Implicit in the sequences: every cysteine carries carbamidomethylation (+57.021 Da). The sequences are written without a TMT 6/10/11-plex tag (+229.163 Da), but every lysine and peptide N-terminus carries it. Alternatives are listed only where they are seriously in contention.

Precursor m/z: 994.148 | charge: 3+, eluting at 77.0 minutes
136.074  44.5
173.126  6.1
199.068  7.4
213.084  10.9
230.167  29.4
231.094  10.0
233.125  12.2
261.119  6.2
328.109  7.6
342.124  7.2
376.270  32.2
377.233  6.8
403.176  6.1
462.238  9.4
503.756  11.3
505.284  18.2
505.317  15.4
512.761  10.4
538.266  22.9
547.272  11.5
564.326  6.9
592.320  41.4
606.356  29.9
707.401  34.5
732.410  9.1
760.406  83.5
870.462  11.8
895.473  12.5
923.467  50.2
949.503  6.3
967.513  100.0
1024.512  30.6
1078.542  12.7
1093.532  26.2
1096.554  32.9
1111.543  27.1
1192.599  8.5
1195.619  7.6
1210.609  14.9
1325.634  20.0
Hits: {"FQSPAYTSVDTEETVEPYTTEK": "99%"}
Mods: only the fixed ones | Monoisotopic mass: 2979.4643 Da | Explained intensity: 87% | Cleavages seen: 16 of 21 | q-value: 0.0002 | Taxon: Mus musculus | Precursor neutral mass: 2979.422 Da
Peak labels: {"y1": 376.270, "y3": 606.356, "y4": 707.401, "y5": 870.462, "y6": 967.513, "y7": 1096.554, "y8": 1195.619, "b1": 377.233, "b2": 505.284, "b3": 592.320, "b5": 760.406, "b6": 923.467, "b7": 1024.512, "b8": 1111.543, "b9": 1210.609, "b10": 1325.634, "y6-18": 949.503, "y7-18": 1078.542, "b8-18": 1093.532, "b9-18": 1192.599, "a3": 564.326, "a5": 732.410, "a6": 895.473, "TE-18 internal": 213.084, "TE internal": 231.094, "PY-28 internal": 233.125, "PY internal": 261.119, "TSVD internal": 403.176, "Y immonium": 136.074, "cleaved tag": 230.167}

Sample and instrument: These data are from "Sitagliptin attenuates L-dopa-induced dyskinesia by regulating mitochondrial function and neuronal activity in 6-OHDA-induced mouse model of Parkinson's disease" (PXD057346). Sample source (organism): Mus musculus. The digestion used trypsin. The instrument in this experiment was Orbitrap Exploris 240; ions were fragmented by HCD.